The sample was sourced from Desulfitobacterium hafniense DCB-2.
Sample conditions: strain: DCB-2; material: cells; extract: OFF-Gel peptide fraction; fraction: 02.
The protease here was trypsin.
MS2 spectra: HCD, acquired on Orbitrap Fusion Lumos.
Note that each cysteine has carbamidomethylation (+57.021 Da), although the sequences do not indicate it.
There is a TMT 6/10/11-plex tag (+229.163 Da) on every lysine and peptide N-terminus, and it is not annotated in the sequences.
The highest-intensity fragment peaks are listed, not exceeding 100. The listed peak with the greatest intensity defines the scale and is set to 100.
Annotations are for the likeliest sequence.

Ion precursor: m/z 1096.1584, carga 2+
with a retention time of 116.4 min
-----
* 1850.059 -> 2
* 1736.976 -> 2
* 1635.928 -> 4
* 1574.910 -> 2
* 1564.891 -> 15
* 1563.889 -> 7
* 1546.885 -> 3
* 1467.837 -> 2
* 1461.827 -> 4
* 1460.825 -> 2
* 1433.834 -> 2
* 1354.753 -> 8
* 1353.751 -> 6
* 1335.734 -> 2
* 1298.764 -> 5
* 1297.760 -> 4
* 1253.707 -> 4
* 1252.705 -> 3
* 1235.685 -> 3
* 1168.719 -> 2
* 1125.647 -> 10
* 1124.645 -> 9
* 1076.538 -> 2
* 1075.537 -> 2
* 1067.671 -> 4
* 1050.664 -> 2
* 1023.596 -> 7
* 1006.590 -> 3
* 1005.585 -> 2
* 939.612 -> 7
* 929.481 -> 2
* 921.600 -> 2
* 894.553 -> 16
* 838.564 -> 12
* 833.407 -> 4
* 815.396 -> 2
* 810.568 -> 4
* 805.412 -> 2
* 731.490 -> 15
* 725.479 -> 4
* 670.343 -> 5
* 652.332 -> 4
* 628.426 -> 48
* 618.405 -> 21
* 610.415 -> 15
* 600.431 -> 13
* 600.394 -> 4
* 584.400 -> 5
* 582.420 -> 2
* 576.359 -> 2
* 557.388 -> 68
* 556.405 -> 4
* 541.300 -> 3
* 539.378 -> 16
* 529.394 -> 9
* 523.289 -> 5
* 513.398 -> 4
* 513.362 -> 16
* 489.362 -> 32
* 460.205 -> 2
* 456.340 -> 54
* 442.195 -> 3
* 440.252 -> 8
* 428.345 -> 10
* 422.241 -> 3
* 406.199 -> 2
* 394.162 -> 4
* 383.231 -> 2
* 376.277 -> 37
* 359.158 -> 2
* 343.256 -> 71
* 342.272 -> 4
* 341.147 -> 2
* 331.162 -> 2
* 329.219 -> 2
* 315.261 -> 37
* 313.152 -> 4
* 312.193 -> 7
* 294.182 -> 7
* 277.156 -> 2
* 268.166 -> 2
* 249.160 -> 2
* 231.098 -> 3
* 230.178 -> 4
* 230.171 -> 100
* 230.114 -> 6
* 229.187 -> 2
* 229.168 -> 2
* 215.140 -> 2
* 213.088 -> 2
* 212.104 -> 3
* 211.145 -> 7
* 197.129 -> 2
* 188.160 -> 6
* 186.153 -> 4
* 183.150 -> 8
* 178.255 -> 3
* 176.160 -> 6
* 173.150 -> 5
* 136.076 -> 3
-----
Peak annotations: 376.277 (y1 +K); 489.362 (y2 +L); 618.405 (y3 +E); 731.490 (y4 +L); 894.553 (y5 +Y); 1023.596 (y6 +E); 1124.645 (y7 +T); 1252.705 (y8 +Q); 1353.751 (y9 +T); 1563.889 (y11 +PL); 343.256 (b1 +L); 456.340 (b2 +L); 557.388 (b3 +T); 628.426 (b4 +A); 725.479 (b5 +P); 838.564 (b6 +L); 939.612 (b7 +T); 1067.671 (b8 +Q); 1168.719 (b9 +T); 1297.760 (b10 +E); 1460.825 (b11 +Y); 600.394 (y3-H2O); 1005.585 (y6-H2O); 1235.685 (y8-NH3); 1335.734 (y9-H2O); 539.378 (b3-H2O); 610.415 (b4-H2O); 921.600 (b7-H2O); 315.261 (a1); 428.345 (a2); 529.394 (a3); 600.431 (a4); 810.568 (a6); 183.150 (PL-CO internal); 197.129 (LT-H2O internal); 211.145 (PL internal); 212.104 (TQ-H2O internal); 213.088 (TE-H2O internal); 215.140 (LT internal); 230.114 (TQ internal); 231.098 (TE internal); 249.160 (YL-CO internal); 277.156 (YL internal); 294.182 (PLT-H2O internal); 312.193 (PLT internal); 313.152 (TQT-H2O internal); 331.162 (TQT internal); 341.147 (QTE-H2O internal); 359.158 (QTE internal); 383.231 (LTAP internal); 394.162 (TEY internal); 406.199 (EYL internal); 440.252 (PLTQ internal); 460.205 (TQTE internal); 541.300 (PLTQT internal); 670.343 (PLTQTE internal); 136.076 (Imm-Y); 230.171 (whole tag); 1125.647 (y7 iso1); 1253.707 (y8 iso1); 1298.764 (b10 iso1); 1354.753 (y9 iso1)
ID: LLTAPLTQTEYLELK
Probability correct: 0.99
Theoretical neutral mass: 2190.2917 Da
Matched intensity: 84%
Backbone bonds with an ion: 14 of 14
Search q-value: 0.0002
From protein: Methyl-accepting chemotaxis sensory transducer (Dhaf_1610, B8FPD3)
Protein positions: 73-87
Measured neutral mass: 2190.302 Da
Residues the ladder does not order: none